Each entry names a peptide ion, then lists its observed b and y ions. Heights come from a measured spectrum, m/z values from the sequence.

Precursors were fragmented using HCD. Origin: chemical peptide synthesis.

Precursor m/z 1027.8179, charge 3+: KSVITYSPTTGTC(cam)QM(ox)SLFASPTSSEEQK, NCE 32
147.1128 [7] y1
216.1343 [7] b2
275.1714 [10] y2
404.2140 [6] y3
428.2867 [14] b4
453.2142 [7] y8(2+)
533.2566 [7] y4
620.2886 [15] y5
692.3978 [18] b6
707.3206 [19] y6
779.4298 [33] b7
808.3683 [11] y7
836.3895 [7] b15(2+)
905.4211 [100] y8
977.5302 [7] b9
992.4531 [73] y9
1063.4902 [57] y10
1210.5586 [62] y11
1323.6427 [10] y12
1396.6777 [7] b13
1410.6747 [14] y13

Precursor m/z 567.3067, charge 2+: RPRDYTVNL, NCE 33
132.1019 [15] y1
246.1448 [46] y2
254.1611 [15] b2
263.1483 [85] b4(2+)
344.6799 [11] b5(2+)
395.2037 [21] b6(2+)
444.7379 [42] b7(2+)
501.7594 [100] b8(2+)
525.2892 [68] b4
609.3243 [14] y5
888.4686 [14] b7
977.5051 [42] y8

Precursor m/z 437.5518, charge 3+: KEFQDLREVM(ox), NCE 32
166.0532 [100] y1
258.1448 [11] b2
265.1216 [11] y2
405.2133 [17] b3
459.2456 [23] b7(2+)
523.7669 [36] b8(2+)
550.2654 [23] y4
573.3011 [8] b9(2+)
648.2988 [35] b5
663.3494 [10] y5
761.3828 [10] b6
778.3763 [9] y6
1046.5265 [5] b8

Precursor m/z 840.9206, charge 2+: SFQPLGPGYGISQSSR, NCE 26
175.1190 [1] y1
235.1077 [12] b2
262.1510 [1] y2
349.1830 [4] y3
363.1663 [17] b3
460.2191 [4] b4
477.2416 [2] y4
526.2620 [5] y10(2+)
554.7727 [8] y11(2+)
564.2736 [8] y5
573.3031 [4] b5
611.3148 [2] y12(2+)
630.3246 [9] b6
659.8411 [100] y13(2+)
677.3577 [2] y6
723.8704 [12] y14(2+)
734.3792 [13] y7
784.3988 [1] b8
897.4424 [3] y8
947.4622 [3] b9
954.4639 [1] y9
1051.5167 [31] y10
1108.5382 [33] y11
1221.6222 [5] y12
1318.6750 [50] y13
1446.7335 [1] y14

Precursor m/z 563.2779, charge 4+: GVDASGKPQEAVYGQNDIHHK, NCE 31
147.1128 [27] y1
157.0972 [75] b2
272.1241 [48] b3
284.1717 [28] y2
343.1612 [7] b4
382.1959 [6] y6(2+)
421.2306 [17] y3
446.2252 [5] y7(2+)
474.7359 [27] y8(2+)
534.3147 [6] y4
545.9340 [8] y14(3+)
556.2676 [63] y9(2+)
605.8018 [12] y10(2+)
607.6395 [10] y16(3+)
636.6501 [61] y17(3+)
641.3204 [9] y11(2+)
649.3416 [9] y5
660.3292 [43] y18(3+)
680.3306 [6] b14(2+)
698.6715 [100] y19(3+)
705.8417 [7] y12(2+)
744.3599 [10] b15(2+)
763.3846 [20] y6
818.3973 [69] y14(2+)
891.4431 [10] y7
910.9556 [6] y16(2+)
948.4646 [43] y8
954.4716 [15] y17(2+)
1111.5280 [32] y9
1210.5963 [6] y10

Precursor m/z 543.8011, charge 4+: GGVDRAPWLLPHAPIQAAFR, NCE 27
115.0502 [3] b2
175.1190 [6] y1
197.1159 [2] y3(2+)
214.1186 [3] b3
232.6344 [2] y4(2+)
278.6455 [3] b6(2+)
296.6637 [5] y5(2+)
322.1874 [19] y2
327.1719 [18] b7(2+)
393.2245 [35] y3
401.7321 [12] y7(2+)
407.5681 [1] y11(3+)
420.2116 [21] b8(2+)
433.9034 [1] b12(3+)
437.2507 [4] y8(2+)
457.5825 [8] b13(3+)
464.2616 [99] y4
476.7536 [31] b9(2+)
485.2467 [5] b5
489.9334 [4] b14(3+)
505.7802 [28] y9(2+)
533.2957 [12] b10(2+)
539.6402 [7] y14(3+)
554.3065 [100] y10(2+)
556.2838 [24] b6
563.3192 [3] y15(3+)
570.3143 [2] b16(3+)
592.3202 [38] y5
610.8486 [26] y11(2+)
615.3529 [5] y16(3+)
650.3515 [12] b12(2+)
653.3365 [3] b7
653.6953 [44] y17(3+)
667.3906 [31] y12(2+)
685.8701 [50] b13(2+)
686.7180 [17] y18(3+)
705.4042 [7] y6
734.3964 [18] b14(2+)
760.4302 [10] y13(2+)
790.9384 [59] b15(2+)
802.4570 [36] y7
808.9567 [3] y14(2+)
839.4158 [21] b8
854.9677 [12] b16(2+)
873.4941 [16] y8
952.4999 [21] b9
1010.5530 [3] y9
1065.5840 [9] b10
1107.6058 [4] y10

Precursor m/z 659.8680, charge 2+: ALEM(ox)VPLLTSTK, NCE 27
147.1128 [2] y1
185.1284 [18] b2
248.1605 [2] y2
314.1711 [8] b3
335.1925 [5] y3
380.2342 [7] y7(2+)
429.7684 [2] y8(2+)
436.2402 [12] y4
461.2065 [16] b4
503.2861 [1] y9(2+)
549.3243 [7] y5
560.2748 [13] b5
567.8074 [10] y10(2+)
624.3494 [6] y11(2+)
662.4083 [3] y6
759.4611 [100] y7
858.5295 [21] y8
883.4957 [2] b8
984.5435 [1] b9
1005.5649 [18] y9
1134.6075 [16] y10

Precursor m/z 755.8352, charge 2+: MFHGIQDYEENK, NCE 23
147.1128 [3] y1
261.1557 [10] y2
279.1162 [1] b2
390.1983 [4] y3
416.1751 [22] b3
473.1966 [6] b4
519.2409 [3] y4
586.2806 [10] b5
616.7808 [100] y10(2+)
625.7610 [1] b10(2+)
682.3043 [10] y5
682.7824 [1] b11(2+)
690.3149 [11] y11(2+)
714.3392 [4] b6
797.3312 [5] y6
829.3661 [7] b7
925.3898 [11] y7
992.4294 [3] b8
1038.4739 [5] y8
1095.4952 [29] y9
1121.4720 [4] b9
1232.5542 [5] y10
1250.5146 [8] b10
1364.5576 [3] b11
1379.6227 [1] y11

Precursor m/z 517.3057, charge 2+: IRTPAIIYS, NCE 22
106.0499 [2] y1
269.1132 [43] y2
270.1924 [1] b2
326.7107 [3] b6(2+)
371.2401 [1] b3
382.1973 [3] y3
383.2527 [18] b7(2+)
464.7844 [12] b8(2+)
539.3300 [2] b5
652.4141 [34] b6
663.3712 [1] y6
764.4189 [1] y7
765.4981 [100] b7
928.5615 [5] b8

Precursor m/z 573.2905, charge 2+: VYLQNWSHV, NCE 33
118.0863 [6] y1
255.1452 [59] y2
263.1390 [100] b2
342.1772 [49] y3
528.2565 [25] y4
642.2994 [49] y5
770.3580 [38] y6
883.4421 [94] y7
1046.5054 [29] y8

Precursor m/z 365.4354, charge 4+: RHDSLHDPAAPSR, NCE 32
147.5873 [3] b2(2+)
175.1190 [17] y1
180.1055 [17] y3(2+)
205.1008 [2] b3(2+)
215.6241 [1] y4(2+)
248.6168 [2] b4(2+)
249.4613 [4] b6(3+)
262.1510 [17] y2
287.8036 [14] b7(3+)
294.1673 [3] b2
299.6690 [2] y6(2+)
305.1588 [1] b5(2+)
320.1545 [4] b8(3+)
343.8335 [1] b9(3+)
359.2037 [56] y3
373.6883 [15] b6(2+)
409.1942 [7] b3
430.2408 [21] y4
431.2017 [100] b7(2+)
479.7281 [15] b8(2+)
496.2263 [8] b4
501.2780 [9] y5
515.2466 [6] b9(2+)
598.3307 [8] y6
609.3104 [30] b5
713.3577 [1] y7
746.3693 [4] b6
861.3962 [9] b7

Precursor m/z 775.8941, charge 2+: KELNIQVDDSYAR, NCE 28
175.1190 [14] y1
246.1561 [3] y2
258.1448 [9] b2
371.2289 [27] b3
409.2194 [4] y3
485.2718 [9] b4
496.2514 [44] y4
598.3559 [29] b5
611.2784 [28] y5
647.3253 [2] y11(2+)
726.3053 [38] y6
726.4145 [6] b6
825.3737 [48] y7
940.5098 [11] b8
953.4323 [100] y8
1055.5367 [13] b9
1066.5164 [42] y9
1180.5593 [39] y10
1293.6433 [33] y11
1305.6321 [2] b11
1376.6692 [2] b12
1422.6859 [13] y12